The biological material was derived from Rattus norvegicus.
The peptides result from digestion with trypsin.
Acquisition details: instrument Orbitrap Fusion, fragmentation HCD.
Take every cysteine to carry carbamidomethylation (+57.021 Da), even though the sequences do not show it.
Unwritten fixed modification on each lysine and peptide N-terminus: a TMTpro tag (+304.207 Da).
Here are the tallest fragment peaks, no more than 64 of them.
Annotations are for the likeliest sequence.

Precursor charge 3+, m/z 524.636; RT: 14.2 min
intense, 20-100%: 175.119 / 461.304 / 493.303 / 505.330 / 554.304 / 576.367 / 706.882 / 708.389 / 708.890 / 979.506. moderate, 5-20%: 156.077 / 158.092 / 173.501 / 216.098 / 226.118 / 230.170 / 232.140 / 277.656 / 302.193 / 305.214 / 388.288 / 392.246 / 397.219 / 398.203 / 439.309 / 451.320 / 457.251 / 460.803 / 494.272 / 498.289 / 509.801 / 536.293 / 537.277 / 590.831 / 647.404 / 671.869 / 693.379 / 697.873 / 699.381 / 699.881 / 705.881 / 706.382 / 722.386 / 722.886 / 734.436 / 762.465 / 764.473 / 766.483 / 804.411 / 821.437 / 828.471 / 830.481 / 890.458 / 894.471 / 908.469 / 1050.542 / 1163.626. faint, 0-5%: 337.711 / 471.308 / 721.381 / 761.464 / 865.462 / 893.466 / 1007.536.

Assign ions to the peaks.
[(175.119, "y1 +R"), (232.140, "y2 +G"), (457.251, "y4 +PQ"), (554.304, "y5 +P"), (277.656, "y5²⁺"), (590.831, "y11²⁺"), (392.246, "b1 +S"), (505.330, "b2 +L"), (576.367, "b3 +A"), (647.404, "b4 +A"), (734.436, "b5 +S"), (509.801, "b7²⁺ +QR"), (158.092, "y1-NH3"), (537.277, "y5-NH3"), (693.379, "y6-NH3"), (821.437, "y7-NH3"), (908.469, "y8-NH3"), (979.506, "y9-NH3"), (1050.542, "y10-NH3"), (1163.626, "y11-NH3"), (305.214, "intact tag")]

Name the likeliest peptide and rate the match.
{"SLAASQRPPQGR": 0.99}

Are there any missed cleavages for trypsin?
No missed sites.

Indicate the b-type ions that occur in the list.
b1, b2, b3, b4, b5 and b7.